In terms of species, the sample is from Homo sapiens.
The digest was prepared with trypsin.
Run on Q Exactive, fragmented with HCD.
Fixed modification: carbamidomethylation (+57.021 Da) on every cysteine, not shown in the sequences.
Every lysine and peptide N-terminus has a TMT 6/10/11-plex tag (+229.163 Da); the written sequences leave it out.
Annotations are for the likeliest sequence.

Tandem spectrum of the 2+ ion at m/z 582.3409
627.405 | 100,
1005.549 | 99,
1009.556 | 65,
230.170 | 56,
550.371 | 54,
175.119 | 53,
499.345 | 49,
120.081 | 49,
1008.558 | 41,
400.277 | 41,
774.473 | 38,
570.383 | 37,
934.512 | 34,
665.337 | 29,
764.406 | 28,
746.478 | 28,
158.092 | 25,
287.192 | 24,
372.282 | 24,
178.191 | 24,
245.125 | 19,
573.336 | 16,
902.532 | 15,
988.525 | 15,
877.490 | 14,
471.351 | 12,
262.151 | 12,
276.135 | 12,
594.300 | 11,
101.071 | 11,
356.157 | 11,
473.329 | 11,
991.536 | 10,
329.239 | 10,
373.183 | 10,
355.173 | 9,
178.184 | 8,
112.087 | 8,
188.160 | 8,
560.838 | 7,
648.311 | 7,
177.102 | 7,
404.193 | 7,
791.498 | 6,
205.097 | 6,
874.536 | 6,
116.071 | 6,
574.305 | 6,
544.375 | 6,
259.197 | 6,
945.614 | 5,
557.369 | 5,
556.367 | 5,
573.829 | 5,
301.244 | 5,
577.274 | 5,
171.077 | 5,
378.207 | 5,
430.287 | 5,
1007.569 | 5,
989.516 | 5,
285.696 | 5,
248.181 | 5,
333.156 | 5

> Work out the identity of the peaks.
175.12 (y1+ +R), 262.15 (y2+ +S), 594.30 (y5+ +GFQ), 665.34 (y6+ +A), 764.41 (y7+ +V), 877.49 (y8+ +L), 287.19 (b1+ +G), 400.28 (b2+ +L), 499.35 (b3+ +V), 570.38 (b4+ +A), 627.41 (b5+ +G), 774.47 (b6+ +F), 902.53 (b7+ +Q), 158.09 (y1-NH3+), 245.13 (y2-NH3+), 373.18 (y3-NH3+), 577.27 (y5-NH3+), 648.31 (y6-NH3+), 259.20 (a1+), 372.28 (a2+), 471.35 (a3+), 746.48 (a6+), 874.54 (a7+), 573.34 (prec-H2O++), 573.83 (prec-NH3++), 177.10 (GF-CO internal), 205.10 (GF internal), 276.14 (FQ internal), 333.16 (GFQ internal), 404.19 (AGFQ internal), 101.07 (immonium Q), 112.09 (immonium R-NH3), 120.08 (immonium F), 230.17 (tag ion)

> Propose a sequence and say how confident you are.
GLVAGFQSR (high)